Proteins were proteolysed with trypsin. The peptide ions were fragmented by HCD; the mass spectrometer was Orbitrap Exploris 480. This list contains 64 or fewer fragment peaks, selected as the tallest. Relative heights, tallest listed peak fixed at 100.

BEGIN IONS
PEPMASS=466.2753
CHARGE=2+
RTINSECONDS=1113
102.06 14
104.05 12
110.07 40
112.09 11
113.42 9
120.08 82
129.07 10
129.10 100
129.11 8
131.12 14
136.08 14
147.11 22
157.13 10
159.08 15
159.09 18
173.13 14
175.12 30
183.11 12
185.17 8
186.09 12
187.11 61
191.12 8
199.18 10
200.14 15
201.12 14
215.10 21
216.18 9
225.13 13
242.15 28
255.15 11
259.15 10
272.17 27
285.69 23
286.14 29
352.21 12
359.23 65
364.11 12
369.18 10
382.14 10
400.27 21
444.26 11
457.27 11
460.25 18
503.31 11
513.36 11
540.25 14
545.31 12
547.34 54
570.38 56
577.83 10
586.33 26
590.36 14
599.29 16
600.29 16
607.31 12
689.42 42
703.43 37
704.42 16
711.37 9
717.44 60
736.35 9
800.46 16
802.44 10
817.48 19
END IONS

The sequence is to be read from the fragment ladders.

Neutral precursor mass: 930.536 Da, from m/z 466.2753 at charge 2+.

y ladder from the C-terminus, baseline water + proton = 19.018:
y1 175.12: +156.10 = R
y2 272.17: +97.05 = P
y3 400.27: +128.10 = K
y4 513.36: +113.09 = L/I
y5 570.38: +57.02 = G
y6 717.44: +147.06 = F
Remainder from the last y ion to MH+: 214.10 = possibly D + V

So far the sequence reads {214.10}FGLKPR, with masses in place of the unread parts. Leu and Ile weigh the same, so both are written L.

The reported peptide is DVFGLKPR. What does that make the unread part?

214.10 = DV (calculated 214.095)
Peptide mass: 930.529 Da (calculated).

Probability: 0.99
Annotated peaks:
y1 175.12
y2 272.17
y3 400.27
y4 513.36
y5 570.38
y5^2+ 285.69
y6 717.44
y6^2+ 359.23
b2 215.10
y2-17 255.15
a2 187.11
parent-18^2+ 457.27
imm. R-17 112.09
imm. F 120.08
imm. R 129.11